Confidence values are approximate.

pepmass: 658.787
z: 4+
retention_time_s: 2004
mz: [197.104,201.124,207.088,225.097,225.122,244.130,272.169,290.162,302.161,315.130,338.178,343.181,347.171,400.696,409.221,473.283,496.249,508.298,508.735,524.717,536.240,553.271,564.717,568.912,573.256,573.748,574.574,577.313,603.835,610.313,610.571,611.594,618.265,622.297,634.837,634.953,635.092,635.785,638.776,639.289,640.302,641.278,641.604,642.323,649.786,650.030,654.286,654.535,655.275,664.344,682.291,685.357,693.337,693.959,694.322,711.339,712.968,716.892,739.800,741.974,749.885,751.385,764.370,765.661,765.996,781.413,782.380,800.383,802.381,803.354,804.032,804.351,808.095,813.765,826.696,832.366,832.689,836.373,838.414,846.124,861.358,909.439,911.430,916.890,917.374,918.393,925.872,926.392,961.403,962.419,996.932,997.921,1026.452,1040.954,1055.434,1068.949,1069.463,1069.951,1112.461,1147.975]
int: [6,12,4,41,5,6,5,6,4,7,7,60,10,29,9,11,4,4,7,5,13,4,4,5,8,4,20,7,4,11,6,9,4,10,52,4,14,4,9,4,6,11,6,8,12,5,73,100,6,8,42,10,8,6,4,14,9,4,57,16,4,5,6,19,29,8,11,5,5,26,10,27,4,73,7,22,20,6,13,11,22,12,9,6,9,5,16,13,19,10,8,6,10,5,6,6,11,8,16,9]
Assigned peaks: 197.10 a2 | 201.12 int. SL | 207.09 b2-18 | 225.10 b2 | 244.13 int. DK | 272.17 y2 | 338.18 b3 | 343.18 y5(2+) | 347.17 b8-18(2+) | 400.70 y6(2+) | 409.22 b4 | 496.25 b5 | 508.30 y4-17 | 508.74 y8(2+) | 536.24 y13(3+) | 553.27 b6 | 573.26 y9(2+) | 574.57 y14(3+) | 611.59 b18(3+) | 622.30 b7-18 | 638.78 y10(2+) | 640.30 b7 | 641.28 y16(3+) | 654.29 p-18(4+) | 654.54 p-17(4+) | 682.29 y11(2+) | 685.36 y5 | 693.34 b8-18 | 693.96 y18(3+) | 711.34 b8 | 712.97 y19(3+) | 739.80 y12(2+) | 741.97 y20(3+) | 764.37 b9-18 | 765.66 y21(3+) | 766.00 y21(3+) 13C | 782.38 b9 | 800.38 y6 | 803.35 y22(3+) | 832.37 y23(3+) | 861.36 y14(2+) | 911.43 b10 | 916.89 b18(2+) | 917.37 y15-17(2+) | 925.87 y15(2+) | 961.40 y16(2+) | 996.93 y17(2+) | 1026.45 b11 | 1068.95 y19(2+) | 1112.46 y20(2+) | 1147.98 y21(2+)
Interpretation: HSLASGSAAEDKDSMETDDC(cam)PRPR
Match confidence: very high
Formula: C103H166N34O43S2
Intensity explained: 64%
Precursor neutral mass: 2631.119 Da
Order not fixed by the main ion series: T17-D18, C20-R22, P23-R24

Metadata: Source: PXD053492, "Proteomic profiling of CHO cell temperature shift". The sample under study is from Cricetulus griseus. Conditions of this sample: strain: CHO-K1 (monoclonal antibody producing); material: cells; medium: SFM-II; treatment: 37 °C (no shift). Protease: trypsin. Instrument: Orbitrap Eclipse, HCD.